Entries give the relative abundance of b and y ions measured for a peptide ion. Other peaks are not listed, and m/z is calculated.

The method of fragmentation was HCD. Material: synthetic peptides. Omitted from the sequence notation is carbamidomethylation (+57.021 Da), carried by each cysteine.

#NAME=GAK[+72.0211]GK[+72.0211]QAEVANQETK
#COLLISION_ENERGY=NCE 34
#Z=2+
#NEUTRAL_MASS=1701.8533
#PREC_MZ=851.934
[129.066,10] b2,[147.113,30] y1,[248.160,21] y2,[329.182,100] b3,[377.203,17] y3
[386.203,35] b4,[505.262,19] y4,[586.320,28] b5,[619.305,47] y5,[690.342,73] y6
[714.378,4] b6,[785.415,4] b7,[787.905,3] y13^2+,[789.410,49] y7,[914.458,5] b8
[918.453,41] y8,[989.490,84] y9,[1117.548,50] y10,[1317.664,17] y11,[1374.686,71] y12

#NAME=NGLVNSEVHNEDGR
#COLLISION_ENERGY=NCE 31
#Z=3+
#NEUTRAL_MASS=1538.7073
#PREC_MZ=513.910
[172.072,44] b2,[175.119,100] y1,[232.140,26] y2,[285.156,32] b3,[347.167,4] y3
[364.160,9] y6^2+,[384.224,3] b4,[413.694,13] y7^2+,[475.738,1] b9^2+,[476.210,2] y4
[478.215,2] y8^2+,[498.267,1] b5,[521.731,14] y9^2+,[578.753,30] y10^2+,[590.253,24] y5
[628.287,31] y11^2+,[654.794,1] b12^2+,[684.829,2] y12^2+,[713.339,13] y13^2+,[714.342,2] b7
[727.312,25] y6,[826.380,15] y7,[950.469,1] b9,[955.423,5] y8,[1042.455,6] y9
[1156.498,1] y10,[1255.566,1] y11

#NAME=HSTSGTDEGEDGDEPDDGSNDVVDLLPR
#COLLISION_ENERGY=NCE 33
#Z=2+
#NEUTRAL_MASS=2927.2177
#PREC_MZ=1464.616
[175.119,42] y1,[225.098,35] b2,[272.172,46] y2,[498.340,94] y4,[613.367,41] y5
[686.274,42] b7,[811.504,51] y7,[1116.408,45] b11,[1184.627,100] y11,[1299.654,52] y12
[1511.734,66] y14

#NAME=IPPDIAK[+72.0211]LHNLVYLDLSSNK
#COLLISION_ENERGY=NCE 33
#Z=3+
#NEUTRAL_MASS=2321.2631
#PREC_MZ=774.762
[147.113,93] y1,[211.144,100] b2,[261.156,26] y2,[348.188,25] y3,[435.220,27] y4
[548.304,34] y5,[586.327,38] b10^2+,[663.331,23] y6,[776.415,16] y7,[807.461,18] b7
[939.478,58] y8,[950.531,18] y16^2+,[1038.547,40] y9,[1056.570,52] y18^2+,[1265.674,23] y11
[1402.733,22] y12

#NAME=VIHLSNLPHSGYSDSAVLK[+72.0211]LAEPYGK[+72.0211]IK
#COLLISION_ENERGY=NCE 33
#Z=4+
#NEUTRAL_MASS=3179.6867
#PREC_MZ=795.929
[147.113,11] y1,[213.160,3] b2,[260.197,7] y2,[350.219,23] b3,[389.229,11] y6^2+
[389.235,11] b7^2+,[460.313,4] y3,[463.303,10] b4,[506.290,2] b9^2+,[517.334,14] y4
[549.806,1] b10^2+,[550.335,3] b5,[593.300,1] b17^3+,[645.869,2] y10^2+,[659.849,3] b12^2+
[664.378,4] b6,[680.398,8] y5,[697.701,2] b19^3+,[703.365,3] b13^2+,[760.878,7] b14^2+
[777.451,100] y6,[777.462,100] b7,[804.394,17] b15^2+,[839.913,66] b16^2+,[888.493,14] y15^2+
[889.447,62] b17^2+,[906.493,27] y7,[944.499,3] y25^3+,[945.989,30] b18^2+,[977.530,53] y8
[1011.573,3] b9,[1046.047,13] b19^2+,[1090.614,28] y9,[1098.605,1] b10,[1138.108,2] b21^2+
[1202.623,2] y21^2+,[1202.629,2] b22^2+,[1290.730,7] y10,[1403.814,2] y11,[1678.818,2] b16
[1777.887,2] b17,[1890.971,2] b18

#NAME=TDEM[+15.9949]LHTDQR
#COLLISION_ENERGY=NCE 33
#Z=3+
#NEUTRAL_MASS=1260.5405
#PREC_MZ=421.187
[303.178,100] y2,[418.204,24] y3,[519.252,30] y4,[656.311,28] y5,[769.395,22] y6

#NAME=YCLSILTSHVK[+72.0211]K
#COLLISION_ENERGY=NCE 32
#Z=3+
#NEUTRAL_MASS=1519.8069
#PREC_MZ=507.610
[147.113,100] y1,[292.182,10] y4^2+,[335.698,8] y5^2+,[347.229,51] y2,[386.222,24] y6^2+
[437.185,16] b3,[442.764,42] y7^2+,[446.297,17] y3,[524.217,1] b4,[542.822,31] y9^2+
[583.356,8] y4,[599.364,19] y10^2+,[670.388,51] y5,[771.436,38] y6,[884.520,54] y7
[997.604,7] y8,[1084.636,14] y9

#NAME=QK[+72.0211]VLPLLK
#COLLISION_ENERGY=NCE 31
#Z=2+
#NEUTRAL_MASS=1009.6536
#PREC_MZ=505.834
[147.113,100] y1,[260.197,39] y2,[329.182,14] b2,[373.281,9] y3,[428.250,9] b3
[441.805,5] y7^2+,[470.334,67] y4,[541.334,7] b4,[583.418,36] y5,[638.387,3] b5
[682.486,47] y6,[751.471,8] b6,[882.602,3] y7